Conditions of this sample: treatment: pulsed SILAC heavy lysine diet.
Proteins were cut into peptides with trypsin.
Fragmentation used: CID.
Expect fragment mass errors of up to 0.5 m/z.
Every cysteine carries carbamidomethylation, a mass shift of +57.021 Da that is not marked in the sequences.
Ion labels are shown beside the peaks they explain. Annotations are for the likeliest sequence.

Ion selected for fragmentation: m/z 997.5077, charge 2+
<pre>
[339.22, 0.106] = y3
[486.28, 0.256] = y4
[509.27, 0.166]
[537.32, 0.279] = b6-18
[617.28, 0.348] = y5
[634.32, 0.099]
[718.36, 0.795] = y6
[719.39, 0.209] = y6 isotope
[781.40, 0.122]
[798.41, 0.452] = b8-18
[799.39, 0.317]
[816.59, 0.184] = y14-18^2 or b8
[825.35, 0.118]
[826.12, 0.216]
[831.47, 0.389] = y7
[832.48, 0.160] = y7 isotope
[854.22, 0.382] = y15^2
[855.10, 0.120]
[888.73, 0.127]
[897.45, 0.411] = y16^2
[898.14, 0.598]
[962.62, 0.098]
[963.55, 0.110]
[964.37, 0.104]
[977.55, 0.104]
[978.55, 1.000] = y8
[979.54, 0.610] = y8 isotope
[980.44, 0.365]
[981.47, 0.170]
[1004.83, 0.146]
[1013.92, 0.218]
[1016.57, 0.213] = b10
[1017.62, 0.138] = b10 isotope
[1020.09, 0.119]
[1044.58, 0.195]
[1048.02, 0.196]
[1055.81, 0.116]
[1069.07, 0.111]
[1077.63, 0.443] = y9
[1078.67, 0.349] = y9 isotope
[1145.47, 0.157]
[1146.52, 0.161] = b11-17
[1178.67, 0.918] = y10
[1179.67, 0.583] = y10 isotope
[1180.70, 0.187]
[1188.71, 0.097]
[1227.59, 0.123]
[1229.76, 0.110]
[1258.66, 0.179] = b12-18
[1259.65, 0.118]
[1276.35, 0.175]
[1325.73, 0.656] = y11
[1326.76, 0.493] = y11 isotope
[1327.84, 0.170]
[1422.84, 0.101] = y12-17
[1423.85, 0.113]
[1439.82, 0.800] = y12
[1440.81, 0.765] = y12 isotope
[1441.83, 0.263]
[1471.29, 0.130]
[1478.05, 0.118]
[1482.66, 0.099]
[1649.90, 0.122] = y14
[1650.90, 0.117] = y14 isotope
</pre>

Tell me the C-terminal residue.
K = lysine.

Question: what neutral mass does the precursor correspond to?
Evaluating 2 × (m/z − 1.00728) gives 1993.001 Da.

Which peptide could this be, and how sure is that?
EASGPINFTVFLTMFGEK[Label:13C(6)] [99%]

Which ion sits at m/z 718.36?
m/z 718.36 is identified as y6, representing the last 6 residues (TMFGEK), charge 1+.

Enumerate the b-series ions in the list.
b10.

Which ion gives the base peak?
m/z: 978.55 | Ion: y8 | Description: the last 8 residues (FLTMFGEK), charge 1+

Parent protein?
Myosin regulatory light chain 11 (Myl11, P97457), residues 73 to 90; the same sequence is also encoded elsewhere (other genes: 1).